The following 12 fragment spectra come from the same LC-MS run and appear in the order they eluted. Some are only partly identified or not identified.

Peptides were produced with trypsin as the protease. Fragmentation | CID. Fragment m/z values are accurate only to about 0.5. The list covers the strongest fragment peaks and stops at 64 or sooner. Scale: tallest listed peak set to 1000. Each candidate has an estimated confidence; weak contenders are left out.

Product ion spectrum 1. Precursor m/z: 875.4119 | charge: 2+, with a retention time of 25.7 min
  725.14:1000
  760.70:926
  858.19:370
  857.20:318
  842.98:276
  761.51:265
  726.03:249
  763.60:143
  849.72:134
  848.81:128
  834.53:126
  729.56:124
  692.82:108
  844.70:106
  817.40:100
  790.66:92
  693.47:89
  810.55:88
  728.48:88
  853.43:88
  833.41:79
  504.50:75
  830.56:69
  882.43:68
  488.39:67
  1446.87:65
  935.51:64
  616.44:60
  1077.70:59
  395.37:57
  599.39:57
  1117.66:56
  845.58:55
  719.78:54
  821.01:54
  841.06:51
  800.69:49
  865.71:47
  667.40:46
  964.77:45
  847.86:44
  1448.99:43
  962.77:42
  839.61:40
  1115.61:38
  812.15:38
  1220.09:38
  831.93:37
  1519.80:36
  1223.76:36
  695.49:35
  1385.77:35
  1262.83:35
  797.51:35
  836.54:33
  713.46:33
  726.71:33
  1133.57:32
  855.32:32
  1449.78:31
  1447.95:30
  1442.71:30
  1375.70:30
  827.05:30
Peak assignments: y5 = 488.39, y6 = 616.44, y7 = 763.60, y8 = 834.53, y9 = 962.77, y11 = 1223.76, y13++ = 725.14, y14 = 1519.80, y14++ = 760.70, b10 = 1133.57, b12 = 1375.70, b13 = 1446.87, y6-NH3 = 599.39, y8-NH3 = 817.40, b10-H2O = 1115.61, b13 isotope = 1447.95
Suggested sequence: TQAPQM[Oxidation]NQAFQNAGAR via the M+1 peak
Match probability: 0.99
Modifications: oxidation on M6

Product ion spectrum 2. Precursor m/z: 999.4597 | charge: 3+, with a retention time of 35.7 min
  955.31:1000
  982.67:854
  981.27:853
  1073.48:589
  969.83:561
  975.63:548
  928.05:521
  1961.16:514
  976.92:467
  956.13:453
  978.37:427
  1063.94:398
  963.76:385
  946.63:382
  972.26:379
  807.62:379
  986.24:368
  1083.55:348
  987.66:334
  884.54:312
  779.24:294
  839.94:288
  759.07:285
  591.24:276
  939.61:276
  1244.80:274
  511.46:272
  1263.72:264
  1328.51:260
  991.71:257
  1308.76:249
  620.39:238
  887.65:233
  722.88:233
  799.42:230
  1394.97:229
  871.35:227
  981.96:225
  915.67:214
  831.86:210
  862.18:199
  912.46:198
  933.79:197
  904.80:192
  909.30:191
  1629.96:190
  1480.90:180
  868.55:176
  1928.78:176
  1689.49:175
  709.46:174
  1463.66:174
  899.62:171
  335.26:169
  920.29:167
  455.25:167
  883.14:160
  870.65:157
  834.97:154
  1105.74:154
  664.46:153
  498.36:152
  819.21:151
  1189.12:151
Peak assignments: y11 = 1105.74, y15 = 1480.90, y17++ = 834.97, y18++ = 899.62, y20++ = 986.24, y22++ = 1073.48, y25++ = 1189.12, b6 = 620.39, b14 = 1328.51, b16++ = 759.07, b20++ = 946.63, y15-NH3 = 1463.66, b10-H2O = 920.29, b5-H2O or y4-NH3 = 455.25
Suggested sequence: LSSQGFSSGSSSSQ[Deamidated]STSSNSISSSGTTEPVK
Match probability: 0.35
Competing matches: LSSQGFSSGSSSSQSTSSNSISSSGTTEPVK via the M+1 peak (0.20); other (0.45)
A deamidated peptide is hard to tell from a heavier isotope of the unmodified one.

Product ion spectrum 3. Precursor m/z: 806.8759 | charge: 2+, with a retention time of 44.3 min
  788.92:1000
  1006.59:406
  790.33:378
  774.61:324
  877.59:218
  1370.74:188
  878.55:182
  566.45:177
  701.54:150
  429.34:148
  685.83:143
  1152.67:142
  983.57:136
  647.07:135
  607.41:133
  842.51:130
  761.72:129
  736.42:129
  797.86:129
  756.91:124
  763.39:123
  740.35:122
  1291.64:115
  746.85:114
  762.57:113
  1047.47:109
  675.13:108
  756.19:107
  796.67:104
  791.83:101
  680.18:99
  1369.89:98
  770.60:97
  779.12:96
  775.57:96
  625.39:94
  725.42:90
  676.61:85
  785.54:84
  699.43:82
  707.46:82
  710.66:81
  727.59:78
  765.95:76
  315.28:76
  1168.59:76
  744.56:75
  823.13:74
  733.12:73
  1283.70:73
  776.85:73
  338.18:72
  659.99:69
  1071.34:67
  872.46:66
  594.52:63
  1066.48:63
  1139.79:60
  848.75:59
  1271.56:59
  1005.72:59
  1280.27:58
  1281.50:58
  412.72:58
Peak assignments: y3 = 315.28, y4 = 429.34, y8 = 877.59, y9 = 1006.59, y11 = 1283.70, y12 = 1370.74, y12++ = 685.83, b5 = 607.41, b6 = 736.42, y7-H2O = 744.56, parent-H2O++ = 797.86
Suggested sequence: LESNYEN[Deamidated]SFVNPAK
Match probability: 0.50
Competing matches: LESNYENSFVN[Deamidated]PAK (0.35)
Same sequence; the site is what is uncertain.

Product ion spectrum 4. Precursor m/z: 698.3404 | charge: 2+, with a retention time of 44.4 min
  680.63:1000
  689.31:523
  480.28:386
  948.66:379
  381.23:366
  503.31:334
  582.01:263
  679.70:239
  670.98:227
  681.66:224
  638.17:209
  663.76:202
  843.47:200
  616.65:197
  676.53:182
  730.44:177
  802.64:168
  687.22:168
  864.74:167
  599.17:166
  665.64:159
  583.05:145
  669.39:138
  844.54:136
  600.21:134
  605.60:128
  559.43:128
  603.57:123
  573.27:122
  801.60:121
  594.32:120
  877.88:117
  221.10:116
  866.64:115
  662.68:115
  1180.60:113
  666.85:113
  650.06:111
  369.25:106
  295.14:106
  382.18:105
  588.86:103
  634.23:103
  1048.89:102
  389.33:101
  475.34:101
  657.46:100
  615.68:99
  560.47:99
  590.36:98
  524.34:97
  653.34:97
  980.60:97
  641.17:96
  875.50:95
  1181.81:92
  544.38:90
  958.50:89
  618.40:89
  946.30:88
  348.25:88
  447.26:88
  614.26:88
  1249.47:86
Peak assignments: y3 = 389.33, y4 = 503.31, y5 = 616.65, y6 = 730.44, y7 = 801.60, y8 = 948.66, b3 = 348.25, b4 = 447.26, b5 = 594.32, b6 = 665.64, b8-NH3 = 875.50, parent-H2O++ = 689.31
Suggested sequence: FAEVM[Oxidation]ANINVDR via the M+1 peak
Match probability: 0.99
Modifications: oxidation on M5

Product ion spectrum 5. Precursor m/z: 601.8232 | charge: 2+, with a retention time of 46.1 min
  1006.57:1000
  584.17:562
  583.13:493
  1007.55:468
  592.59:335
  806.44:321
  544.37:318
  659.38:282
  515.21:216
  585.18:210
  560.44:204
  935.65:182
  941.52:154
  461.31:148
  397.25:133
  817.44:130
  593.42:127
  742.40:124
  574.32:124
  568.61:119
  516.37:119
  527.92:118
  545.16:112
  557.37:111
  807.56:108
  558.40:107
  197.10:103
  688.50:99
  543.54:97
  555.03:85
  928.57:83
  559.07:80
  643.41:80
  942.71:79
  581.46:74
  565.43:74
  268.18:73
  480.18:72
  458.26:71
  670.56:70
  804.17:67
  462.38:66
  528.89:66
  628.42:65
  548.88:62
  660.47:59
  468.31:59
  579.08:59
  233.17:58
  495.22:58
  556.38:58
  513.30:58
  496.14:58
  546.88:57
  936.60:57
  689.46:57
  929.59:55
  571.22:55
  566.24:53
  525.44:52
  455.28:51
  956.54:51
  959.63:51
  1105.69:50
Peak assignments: y5 = 461.31, y6 = 560.44, y7 = 659.38, y8 = 806.44, y9 = 935.65, y9++ = 468.31, y10 = 1006.57, y11 = 1105.69, b2 = 197.10, b3 = 268.18, b4 = 397.25, b5 = 544.37, b6 = 643.41, b7 = 742.40, b9 = 928.57, parent-H2O++ = 592.59, y7 isotope = 660.47, y8 isotope = 807.56, b9 isotope = 929.59, y9 isotope = 936.60, y10 isotope = 1007.55
Suggested sequence: PVAEFVVADGAK
Match probability: 0.99
Modifications: none
Precursor mass error: -2.0 ppm

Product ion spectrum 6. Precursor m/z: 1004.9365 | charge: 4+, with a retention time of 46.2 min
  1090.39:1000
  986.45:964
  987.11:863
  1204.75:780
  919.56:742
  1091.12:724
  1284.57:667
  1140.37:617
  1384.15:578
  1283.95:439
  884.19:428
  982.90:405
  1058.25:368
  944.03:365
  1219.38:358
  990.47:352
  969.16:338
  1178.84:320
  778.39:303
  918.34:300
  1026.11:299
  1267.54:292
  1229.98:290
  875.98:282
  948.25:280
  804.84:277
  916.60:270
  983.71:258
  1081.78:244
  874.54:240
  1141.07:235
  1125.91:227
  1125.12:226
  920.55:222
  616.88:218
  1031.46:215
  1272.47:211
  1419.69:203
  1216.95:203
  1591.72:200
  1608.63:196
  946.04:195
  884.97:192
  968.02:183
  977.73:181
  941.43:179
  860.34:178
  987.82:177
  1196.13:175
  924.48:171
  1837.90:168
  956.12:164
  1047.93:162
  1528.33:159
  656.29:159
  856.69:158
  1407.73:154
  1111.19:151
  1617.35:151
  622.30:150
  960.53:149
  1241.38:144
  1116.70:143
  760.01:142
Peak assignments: y7 = 778.39, y16++ = 884.19, y17 = 1837.90, y17++ = 919.56, y18++ = 969.16, y20++ = 1091.12, y21++ = 1140.37, y22++ = 1204.75, y24++ = 1284.57, y24+++ = 856.69, y26++ = 1384.15, y27++ = 1419.69, b17++ = 918.34, b18++ = 982.90, b20++ = 1090.39, b21++ = 1125.91, y22-H2O++ = 1196.13, b21-H2O++ = 1116.70, b9-H2O or b19-H2O++ = 1031.46
Suggested sequence: AEEEKNNM[Oxidation]SEAAESAEVEN[Deamidated]VAESQDALSEEDKTSEAK via the M+1 peak
Match probability: 0.75
Competing matches: AEEEKNNM[Oxidation]SEAAESAEVENVAESQ[Deamidated]DALSEEDKTSEAK via the M+1 peak (0.10); other (0.15)

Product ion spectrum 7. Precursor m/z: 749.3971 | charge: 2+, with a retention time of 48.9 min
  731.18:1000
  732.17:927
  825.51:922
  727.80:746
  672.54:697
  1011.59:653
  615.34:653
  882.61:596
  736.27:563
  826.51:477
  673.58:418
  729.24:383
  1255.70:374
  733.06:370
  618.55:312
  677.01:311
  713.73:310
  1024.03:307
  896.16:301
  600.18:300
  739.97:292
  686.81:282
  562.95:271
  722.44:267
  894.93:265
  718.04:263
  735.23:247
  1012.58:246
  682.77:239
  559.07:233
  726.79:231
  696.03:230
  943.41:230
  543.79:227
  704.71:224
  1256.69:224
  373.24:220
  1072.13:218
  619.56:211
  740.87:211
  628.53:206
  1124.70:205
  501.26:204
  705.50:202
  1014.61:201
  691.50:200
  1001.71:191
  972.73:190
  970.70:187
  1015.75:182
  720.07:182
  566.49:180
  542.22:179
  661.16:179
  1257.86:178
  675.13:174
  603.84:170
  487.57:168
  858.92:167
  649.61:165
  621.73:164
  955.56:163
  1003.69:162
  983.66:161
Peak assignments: y5 = 615.34, y7 = 825.51, y9 = 1011.59, y10 = 1124.70, y10++ = 562.95, y11 = 1255.70, y11++ = 628.53, b3 = 373.24, b6 = 672.54, b8 = 882.61, y4-NH3 = 501.26, parent-H2O++ = 739.97, y7 isotope = 826.51, y9 isotope = 1012.58, y11 isotope = 1256.69
Suggested sequence: IQMLGEPLPNQEK via the M+1 peak
Match probability: 0.99
Modifications: none

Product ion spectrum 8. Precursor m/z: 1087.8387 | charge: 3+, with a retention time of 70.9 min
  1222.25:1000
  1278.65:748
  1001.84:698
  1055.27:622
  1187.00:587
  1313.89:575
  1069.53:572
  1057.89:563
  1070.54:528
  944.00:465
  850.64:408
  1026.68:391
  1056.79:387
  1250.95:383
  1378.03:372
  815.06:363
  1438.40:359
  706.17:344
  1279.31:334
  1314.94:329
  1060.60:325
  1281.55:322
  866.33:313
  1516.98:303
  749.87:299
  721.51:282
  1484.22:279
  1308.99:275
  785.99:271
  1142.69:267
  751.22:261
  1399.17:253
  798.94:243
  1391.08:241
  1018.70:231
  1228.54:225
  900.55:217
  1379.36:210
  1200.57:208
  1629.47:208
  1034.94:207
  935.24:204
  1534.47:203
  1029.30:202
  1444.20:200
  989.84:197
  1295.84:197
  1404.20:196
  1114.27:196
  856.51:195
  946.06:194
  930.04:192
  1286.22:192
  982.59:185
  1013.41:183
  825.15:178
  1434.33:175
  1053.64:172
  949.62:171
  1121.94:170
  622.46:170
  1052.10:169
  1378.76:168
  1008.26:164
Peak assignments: none
Suggested sequence: none found

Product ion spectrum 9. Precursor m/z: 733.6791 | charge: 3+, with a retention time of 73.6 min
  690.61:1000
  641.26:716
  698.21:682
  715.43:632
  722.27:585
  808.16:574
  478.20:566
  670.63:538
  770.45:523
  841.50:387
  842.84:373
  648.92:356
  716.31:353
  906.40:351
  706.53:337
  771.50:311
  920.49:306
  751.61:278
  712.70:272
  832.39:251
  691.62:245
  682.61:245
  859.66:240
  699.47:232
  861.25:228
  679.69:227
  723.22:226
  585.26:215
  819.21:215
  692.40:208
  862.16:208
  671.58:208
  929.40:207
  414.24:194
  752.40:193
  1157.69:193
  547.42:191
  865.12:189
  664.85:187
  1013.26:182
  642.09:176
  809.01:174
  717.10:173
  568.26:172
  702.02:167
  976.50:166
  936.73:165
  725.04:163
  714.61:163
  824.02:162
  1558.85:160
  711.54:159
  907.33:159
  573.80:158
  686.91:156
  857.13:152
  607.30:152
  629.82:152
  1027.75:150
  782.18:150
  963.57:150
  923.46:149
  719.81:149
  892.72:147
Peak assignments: y4 = 478.20, y5 = 641.26, y6 = 770.45, y7 = 841.50, y10 = 1157.69, y11++ = 629.82, y14++ = 751.61, y15++ = 808.16, b5 = 585.26, b6 = 698.21, b14++ = 715.43, b15 = 1558.85, b18++ = 963.57, b19++ = 1013.26, b5-NH3 = 568.26, b9-H2O = 923.46, b14-H2O++ = 706.53, y12++ or b13++ = 679.69, y5 isotope = 642.09, y6 isotope = 771.50
Suggested sequence: N[Deamidated]EINILGSVTNDSAEYGM[Oxidation]VR
Match probability: 0.75
Competing matches: NEIN[Deamidated]ILGSVTNDSAEYGM[Oxidation]VR (0.20)
Same sequence; the site is what is uncertain.

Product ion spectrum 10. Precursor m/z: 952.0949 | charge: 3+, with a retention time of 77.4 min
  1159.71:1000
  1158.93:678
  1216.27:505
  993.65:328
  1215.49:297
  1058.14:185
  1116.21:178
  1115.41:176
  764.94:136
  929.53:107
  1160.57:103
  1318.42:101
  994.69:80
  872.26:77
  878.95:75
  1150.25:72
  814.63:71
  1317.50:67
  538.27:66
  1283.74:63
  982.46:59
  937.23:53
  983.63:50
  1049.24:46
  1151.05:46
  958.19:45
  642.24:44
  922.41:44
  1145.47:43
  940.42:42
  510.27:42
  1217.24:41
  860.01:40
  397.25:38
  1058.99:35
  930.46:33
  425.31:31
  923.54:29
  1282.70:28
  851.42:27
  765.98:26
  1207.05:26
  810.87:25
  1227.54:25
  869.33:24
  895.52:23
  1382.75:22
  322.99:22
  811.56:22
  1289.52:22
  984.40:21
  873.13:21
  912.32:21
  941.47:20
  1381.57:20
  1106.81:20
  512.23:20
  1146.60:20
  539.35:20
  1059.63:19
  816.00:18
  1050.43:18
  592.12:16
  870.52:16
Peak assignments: y8 = 895.52, y9 = 982.46, y10 = 1145.47, y11 = 1282.70, y12 = 1381.57, y13++ = 764.94, y14++ = 814.63, y16++ = 929.53, y17++ = 958.19, y18++ = 993.65, y19++ = 1058.14, y20++ = 1115.41, y21++ = 1158.93, y22++ = 1215.49, y24++ = 1317.50, b4 = 425.31, b5 = 538.27, b8 = 869.33, b9 = 940.42, b12 = 1227.54, b8-H2O = 851.42, b9-H2O = 922.41, b5 isotope = 539.35, b8 isotope = 870.52, b9-H2O isotope = 923.54, b9 isotope = 941.47, y10 isotope = 1146.60, y12 isotope = 1382.75
Suggested sequence: GYGFISDEAGN[Deamidated]DVFVHYSGLNMEGFK
Match probability: 0.90
Modifications: deamidation on N11
Precursor mass error: +1.3 ppm

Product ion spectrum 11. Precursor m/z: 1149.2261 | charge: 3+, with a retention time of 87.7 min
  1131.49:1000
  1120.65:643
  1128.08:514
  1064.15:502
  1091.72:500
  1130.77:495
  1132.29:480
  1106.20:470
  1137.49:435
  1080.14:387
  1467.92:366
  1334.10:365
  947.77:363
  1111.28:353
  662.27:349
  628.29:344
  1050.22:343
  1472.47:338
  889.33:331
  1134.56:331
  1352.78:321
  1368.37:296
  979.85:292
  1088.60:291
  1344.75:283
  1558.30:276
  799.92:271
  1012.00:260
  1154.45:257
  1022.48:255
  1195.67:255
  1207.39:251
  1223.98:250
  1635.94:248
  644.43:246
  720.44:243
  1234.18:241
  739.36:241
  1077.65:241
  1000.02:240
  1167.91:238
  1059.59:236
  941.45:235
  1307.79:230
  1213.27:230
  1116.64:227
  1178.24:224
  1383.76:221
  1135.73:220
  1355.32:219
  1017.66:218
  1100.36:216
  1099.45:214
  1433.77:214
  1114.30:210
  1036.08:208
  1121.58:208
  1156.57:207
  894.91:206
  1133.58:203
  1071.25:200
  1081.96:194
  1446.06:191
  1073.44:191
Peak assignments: none
Suggested sequence: unknown

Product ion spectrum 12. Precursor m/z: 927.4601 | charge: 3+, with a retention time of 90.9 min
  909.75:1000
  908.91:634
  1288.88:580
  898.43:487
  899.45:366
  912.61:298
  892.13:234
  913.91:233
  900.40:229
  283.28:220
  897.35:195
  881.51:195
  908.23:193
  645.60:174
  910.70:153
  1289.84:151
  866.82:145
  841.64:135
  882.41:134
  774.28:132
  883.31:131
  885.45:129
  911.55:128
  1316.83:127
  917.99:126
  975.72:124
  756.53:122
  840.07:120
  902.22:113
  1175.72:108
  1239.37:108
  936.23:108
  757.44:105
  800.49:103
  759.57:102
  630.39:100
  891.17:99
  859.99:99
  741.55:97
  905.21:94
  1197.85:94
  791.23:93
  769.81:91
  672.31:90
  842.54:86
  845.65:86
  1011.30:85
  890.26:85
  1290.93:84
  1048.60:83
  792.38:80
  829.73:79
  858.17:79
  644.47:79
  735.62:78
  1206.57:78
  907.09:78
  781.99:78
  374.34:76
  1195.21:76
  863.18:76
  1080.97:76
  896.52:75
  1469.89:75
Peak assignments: y4 = 374.34, y8 = 759.57, y11 = 1048.60, y17++ = 859.99, b8 = 800.49, b11 = 1175.72, b16++ = 866.82, b16-H2O++ = 858.17, b23-H2O++ = 1195.21, y18-H2O++ or y18-NH3++ = 908.91, b25++ or b12 = 1288.88
Suggested sequence: AGIENVSEFDIIEAN[Deamidated]EAFAAQSVAVGK
Match probability: 0.50
Competing matches: AGIEN[Deamidated]VSEFDIIEANEAFAAQSVAVGK (0.10); other (0.40)
Same sequence; the site is what is uncertain.